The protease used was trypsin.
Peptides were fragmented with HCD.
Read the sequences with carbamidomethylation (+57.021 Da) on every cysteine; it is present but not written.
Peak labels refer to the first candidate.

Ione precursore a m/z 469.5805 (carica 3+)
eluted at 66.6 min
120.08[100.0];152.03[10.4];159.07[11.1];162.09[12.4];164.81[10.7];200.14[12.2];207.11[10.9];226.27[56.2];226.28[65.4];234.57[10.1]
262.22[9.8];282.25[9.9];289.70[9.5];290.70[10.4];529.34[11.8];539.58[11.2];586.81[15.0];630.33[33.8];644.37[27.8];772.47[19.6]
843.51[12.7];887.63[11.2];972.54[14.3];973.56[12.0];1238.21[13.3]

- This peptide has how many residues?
  Number of residues: 12.

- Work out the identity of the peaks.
  529.34 y4, 644.37 y5 +D, 772.47 y6 +K, 843.51 y7 +A, 972.54 y8 +E, 586.81 y10++ +AE, 630.33 y11++ +S, 207.11 a2, 159.07 int SA, 200.14 int AK, 120.08 immonium F

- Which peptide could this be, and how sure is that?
  FSAEEAKDLIQR (prob. 99%)

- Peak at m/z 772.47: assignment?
  At m/z 772.47: y6, corresponding to the last 6 residues (KDLIQR), charge 1+.